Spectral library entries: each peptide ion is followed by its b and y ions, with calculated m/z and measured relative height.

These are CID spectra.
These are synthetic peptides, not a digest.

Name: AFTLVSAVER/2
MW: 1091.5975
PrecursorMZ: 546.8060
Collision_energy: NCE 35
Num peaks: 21
175.119 25 y1
219.113 97 b2
304.162 120 y2
320.160 142 b3
330.687 3 y6 2+
387.229 27 y7 2+
403.230 229 y3
433.245 181 b4
437.753 144 y8 2+
474.267 280 y4
511.287 17 y9 2+
532.313 445 b5
561.299 999 y5
619.345 193 b6
660.367 660 y6
690.382 110 b7
773.452 206 y7
789.451 95 b8
874.499 406 y8
918.493 60 b9
1021.568 1 y9

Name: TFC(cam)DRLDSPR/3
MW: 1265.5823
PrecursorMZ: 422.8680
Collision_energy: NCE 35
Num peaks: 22
175.119 3 y1
180.106 1 y3 2+
237.619 1 y4 2+
249.123 94 b2
272.172 3 y2
294.161 1 y5 2+
340.645 9 b5 2+
359.204 31 y3
372.212 19 y6 2+
397.187 8 b6 2+
409.154 10 b3
429.725 36 y7 2+
454.700 11 b7 2+
474.231 21 y4
498.216 1 b8 2+
509.740 999 y8 2+
524.181 3 b4
546.743 2 b9 2+
583.275 109 y9 2+
587.315 4 y5
680.282 2 b5
793.366 1 b6

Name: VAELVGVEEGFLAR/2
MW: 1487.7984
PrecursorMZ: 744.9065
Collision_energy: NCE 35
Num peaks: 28
246.156 59 y2
300.155 45 b3
359.240 95 y3
411.211 8 y7 2+
413.239 172 b4
489.256 1 y9 2+
506.309 130 y4
512.308 286 b5
538.790 6 y10 2+
563.330 242 y5
569.329 125 b6
595.332 38 y11 2+
659.854 105 y12 2+
668.398 310 b7
692.373 168 y6
695.372 8 y13 2+
797.440 102 b8
821.415 510 y7
920.484 135 y8
926.483 172 b9
977.505 999 y9
983.504 110 b10
1076.573 208 y10
1130.573 115 b11
1189.658 41 y11
1243.657 132 b12
1314.694 92 b13
1318.700 13 y12

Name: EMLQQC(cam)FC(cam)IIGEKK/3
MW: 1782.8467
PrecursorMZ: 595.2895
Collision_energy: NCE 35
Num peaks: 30
202.629 1 y3 2+
231.140 9 y4 2+
261.090 16 b2
275.208 20 y2
287.682 22 y5 2+
344.224 12 y6 2+
374.174 10 b3
404.250 2 y3
424.239 65 y7 2+
461.272 46 y4
497.773 55 y8 2+
502.233 12 b4
574.356 23 y5
577.788 220 y9 2+
630.292 2 b5
641.818 999 y10 2+
687.440 3 y6
705.847 827 y11 2+
762.389 323 y12 2+
790.322 2 b6
819.378 4 b13 2+
827.909 7 y13 2+
847.471 2 y7
937.391 2 b7
994.539 1 y8
1097.421 1 b8
1210.505 1 b9
1282.628 1 y10
1323.589 1 b10
1380.611 1 b11

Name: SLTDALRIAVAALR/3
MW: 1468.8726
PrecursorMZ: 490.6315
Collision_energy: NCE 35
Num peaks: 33
175.119 12 y1
180.124 1 y3 2+
201.123 150 b2
215.642 8 y4 2+
265.176 68 y5 2+
288.203 52 y2
300.695 14 y6 2+
302.171 38 b3
357.237 21 y7 2+
359.240 191 y3
379.214 68 b7 2+
417.198 14 b4
430.277 305 y4
435.756 161 b8 2+
471.274 590 b9 2+
491.830 21 y9 2+
520.809 338 b10 2+
527.348 124 y10 2+
529.346 508 y5
556.327 227 b11 2+
584.862 242 y11 2+
591.846 37 b12 2+
600.383 101 y6
601.319 52 b6
635.385 999 y12 2+
648.388 22 b13 2+
691.928 8 y13 2+
713.467 48 y7
757.420 35 b7
869.568 1 y8
870.504 35 b8
941.541 54 b9
1040.610 4 b10